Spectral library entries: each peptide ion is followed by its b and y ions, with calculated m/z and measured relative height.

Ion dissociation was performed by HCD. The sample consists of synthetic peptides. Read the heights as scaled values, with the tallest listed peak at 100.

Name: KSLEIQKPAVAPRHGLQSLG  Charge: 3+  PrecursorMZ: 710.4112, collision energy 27
189.1234 [45] y_2 | 216.1343 [23] b_2 | 276.1554 [16] y_3 | 329.2183 [10] b_3 | 404.2140 [6] y_4 | 458.2609 [29] b_4 | 462.7793 [10] b_8 2+ | 482.7698 [23] y_9 2+ | 498.2979 [13] b_9 2+ | 518.2883 [13] y_10 2+ |
547.8320 [26] b_10 2+ | 571.3450 [42] b_5 | 583.3506 [32] b_11 2+ | 651.8675 [61] y_13 2+ | 699.4036 [64] b_6 | 711.3784 [10] y_7 | 715.9150 [35] y_14 2+ | 778.4570 [26] b_14 2+ | 779.9443 [26] y_15 2+ | 806.9677 [19] b_15 2+ |
827.4985 [55] b_7 | 836.4863 [35] y_16 2+ | 863.5098 [87] b_16 2+ | 901.0076 [35] y_17 2+ | 927.5391 [100] b_17 2+ | 957.5496 [55] y_18 2+ | 964.5323 [71] y_9 | 971.0551 [77] b_18 2+ | 1001.0656 [100] y_19 2+ | 1035.5695 [29] y_10 |
1094.6569 [6] b_10 | 1134.6378 [13] y_11 | 1165.6940 [10] b_11 | 1302.7277 [32] y_13

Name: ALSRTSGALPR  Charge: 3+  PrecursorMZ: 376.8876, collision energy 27
175.1190 [3] y_1 | 185.1284 [3] b_2 | 272.1717 [6] y_2 | 385.2558 [2] y_3 | 429.2456 [1] b_9 2+ | 456.2929 [1] y_4 | 472.7672 [100] y_9 2+ | 513.3143 [3] y_5 | 529.3093 [22] b_5 | 600.3464 [2] y_6 |
673.3628 [4] b_7 | 701.3940 [3] y_7 | 744.3999 [3] b_8

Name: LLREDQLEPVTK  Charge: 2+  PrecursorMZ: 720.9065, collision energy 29
147.1128 [12] y_1 | 248.1605 [47] y_2 | 347.2289 [2] y_3 | 378.2060 [3] b_6 2+ | 383.2765 [2] b_3 | 444.2816 [51] y_4 | 499.2693 [8] b_8 2+ | 547.7957 [10] b_9 2+ | 573.3243 [4] y_5 | 597.3299 [1] b_10 2+ |
627.3461 [17] b_5 | 647.8537 [3] b_11 2+ | 755.4046 [11] b_6 | 814.4669 [4] y_7 | 868.4887 [14] b_7 | 997.5313 [100] b_8 | 1094.5841 [2] b_9 | 1193.6525 [35] b_10 | 1294.7002 [9] b_11

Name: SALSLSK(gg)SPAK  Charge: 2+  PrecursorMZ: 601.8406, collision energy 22
147.1128 [7] y_1 | 159.0764 [14] b_2 | 218.1499 [1] y_2 | 272.1605 [32] b_3 | 315.2027 [18] y_3 | 359.1925 [25] b_4 | 402.2347 [26] y_4 | 422.7480 [3] y_7 2+ | 466.2640 [13] y_8 2+ | 472.2766 [13] b_5 |
522.8060 [77] y_9 2+ | 558.3246 [8] y_10 2+ | 559.3086 [7] b_6 | 644.3726 [28] y_5 | 731.4046 [100] y_6 | 801.4465 [13] b_7 | 844.4887 [46] y_7 | 888.4785 [13] b_8 | 931.5207 [99] y_8 | 1044.6047 [13] y_9 |
1056.5684 [9] b_10